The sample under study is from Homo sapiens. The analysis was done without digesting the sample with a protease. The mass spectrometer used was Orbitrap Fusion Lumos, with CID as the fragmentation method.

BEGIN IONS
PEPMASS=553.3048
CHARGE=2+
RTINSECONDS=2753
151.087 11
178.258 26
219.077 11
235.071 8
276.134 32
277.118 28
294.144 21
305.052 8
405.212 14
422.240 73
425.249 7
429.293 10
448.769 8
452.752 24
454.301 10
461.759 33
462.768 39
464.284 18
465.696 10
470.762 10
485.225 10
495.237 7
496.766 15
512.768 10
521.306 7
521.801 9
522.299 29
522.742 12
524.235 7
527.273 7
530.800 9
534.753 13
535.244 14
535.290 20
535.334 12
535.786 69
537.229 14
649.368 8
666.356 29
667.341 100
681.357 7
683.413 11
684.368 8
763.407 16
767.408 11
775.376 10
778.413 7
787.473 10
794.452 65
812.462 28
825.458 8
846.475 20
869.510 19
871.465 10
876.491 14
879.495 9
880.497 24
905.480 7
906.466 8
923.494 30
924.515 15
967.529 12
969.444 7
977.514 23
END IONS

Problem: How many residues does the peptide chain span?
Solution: Length: 9 residues.

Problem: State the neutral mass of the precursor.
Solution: The m/z less the proton mass (1.00728), all multiplied by 2, is 1104.595 Da.

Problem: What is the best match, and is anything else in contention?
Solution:
#1 QTLNNIKQF - very strong

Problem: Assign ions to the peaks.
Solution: 276.134 y2-H2O+, 277.118 y2-NH3+, 294.144 y2+, 405.212 y3-NH3+, 422.240 y3+, 461.759 b8-H2O++, 470.762 b8++, 649.368 y5+, 666.356 b6-H2O+, 667.341 b6-NH3+, 684.368 b6+, 763.407 y6+, 794.452 b7-H2O+, 812.462 b7+, 876.491 y7+, 923.494 b8-NH3+

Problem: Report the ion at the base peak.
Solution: The annotation at m/z 667.341 is b6-NH3+, which stands for the first 6 residues (QTLNNI), charge 1+ after loss of ammonia.